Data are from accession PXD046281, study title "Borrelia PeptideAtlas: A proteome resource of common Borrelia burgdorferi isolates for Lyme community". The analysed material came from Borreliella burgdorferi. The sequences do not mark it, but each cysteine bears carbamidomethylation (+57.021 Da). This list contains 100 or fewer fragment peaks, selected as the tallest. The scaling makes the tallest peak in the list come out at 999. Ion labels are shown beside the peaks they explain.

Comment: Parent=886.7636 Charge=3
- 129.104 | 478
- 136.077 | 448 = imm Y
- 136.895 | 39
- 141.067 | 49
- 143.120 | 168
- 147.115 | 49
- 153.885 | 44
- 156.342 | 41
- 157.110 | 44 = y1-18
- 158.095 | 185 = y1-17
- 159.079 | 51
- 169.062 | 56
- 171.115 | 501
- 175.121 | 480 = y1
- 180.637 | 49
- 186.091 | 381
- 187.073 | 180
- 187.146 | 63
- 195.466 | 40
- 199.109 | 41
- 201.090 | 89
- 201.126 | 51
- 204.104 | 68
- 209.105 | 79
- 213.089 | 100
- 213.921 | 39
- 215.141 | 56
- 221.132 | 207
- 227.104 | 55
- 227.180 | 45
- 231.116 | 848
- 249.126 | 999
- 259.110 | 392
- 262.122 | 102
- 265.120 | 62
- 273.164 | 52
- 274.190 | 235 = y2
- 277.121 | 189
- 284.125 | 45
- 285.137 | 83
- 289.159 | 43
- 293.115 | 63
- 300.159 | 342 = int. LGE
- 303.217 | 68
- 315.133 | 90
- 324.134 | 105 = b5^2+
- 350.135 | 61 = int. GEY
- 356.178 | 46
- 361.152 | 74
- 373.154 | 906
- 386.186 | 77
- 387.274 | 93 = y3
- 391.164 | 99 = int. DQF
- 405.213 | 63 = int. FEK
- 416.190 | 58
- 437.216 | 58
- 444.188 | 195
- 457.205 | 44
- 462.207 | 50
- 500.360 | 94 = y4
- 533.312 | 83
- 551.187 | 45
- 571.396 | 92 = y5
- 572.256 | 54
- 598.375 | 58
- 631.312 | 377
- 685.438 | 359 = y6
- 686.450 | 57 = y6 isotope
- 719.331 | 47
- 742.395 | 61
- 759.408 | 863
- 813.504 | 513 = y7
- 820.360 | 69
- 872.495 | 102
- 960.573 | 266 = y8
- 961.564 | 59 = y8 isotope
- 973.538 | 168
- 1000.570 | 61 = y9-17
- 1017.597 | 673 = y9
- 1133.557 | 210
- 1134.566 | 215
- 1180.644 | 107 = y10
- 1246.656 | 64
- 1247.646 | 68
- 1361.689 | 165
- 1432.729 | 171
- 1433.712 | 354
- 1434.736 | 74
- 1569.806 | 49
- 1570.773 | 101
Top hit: KQN[+0.9840]CDQFEKLGEYGFQNALIVR [40%] / KQNCDQFEKLGEYGFQNALIVR as its M+1 isotope [35%] / KQ[+0.9840]NCDQFEKLGEYGFQNALIVR [15%] / KQNCDQ[+0.9840]FEKLGEYGFQNALIVR [10%]
Precursor neutral mass: 2657.269 Da